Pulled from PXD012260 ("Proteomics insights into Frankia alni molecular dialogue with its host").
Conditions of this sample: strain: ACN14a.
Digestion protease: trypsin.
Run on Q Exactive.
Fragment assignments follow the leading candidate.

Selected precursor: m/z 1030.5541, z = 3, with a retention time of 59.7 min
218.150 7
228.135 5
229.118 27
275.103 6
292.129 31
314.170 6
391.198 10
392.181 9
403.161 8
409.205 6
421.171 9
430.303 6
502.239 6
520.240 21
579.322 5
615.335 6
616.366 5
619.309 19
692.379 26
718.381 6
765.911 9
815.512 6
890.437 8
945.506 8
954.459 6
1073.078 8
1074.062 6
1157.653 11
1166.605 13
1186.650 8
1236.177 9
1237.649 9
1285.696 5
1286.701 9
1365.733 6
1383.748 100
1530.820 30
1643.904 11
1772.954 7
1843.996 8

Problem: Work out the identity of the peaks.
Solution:
218.15  y2
430.30  y4
616.37  y6
1157.65  y12
1286.70  y13
1383.75  y14
692.38  y14++
1530.82  y15
765.91  y15++
1643.90  y16
1772.95  y17
1844.00  y18
1073.08  y21++
1186.65  y23++
1236.18  y24++
1285.70  y25++
229.12  b2
392.18  b3
520.24  b4
619.31  b5
718.38  b6
945.51  b8
1237.65  b23++
1365.73  y14-H2O
228.14  int QV
292.13  int YQ
314.17  int LAE
391.20  int YQV
403.16  int EYQ-H2O
421.17  int EYQ

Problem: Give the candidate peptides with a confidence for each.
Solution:
  VEYQVVNLSTLAELFPEGGEVAKADLVAK - 0.99

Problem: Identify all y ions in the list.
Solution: y2, y4, y6, y12, y13, y14, y15, y16, y17, y18, y21, y23, y24 and y25.

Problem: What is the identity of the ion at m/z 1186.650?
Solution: m/z 1186.650 is assigned as y23++, that is, the last 23 residues (NLSTLAELFPEGGEVAKADLVAK), charge 2+.

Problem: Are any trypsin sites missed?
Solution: Yes; the enzyme missed 1, after K23.

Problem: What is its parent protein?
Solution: Large ribosomal subunit protein uL15 (rplO, Q0RRQ2), residues 102 to 130.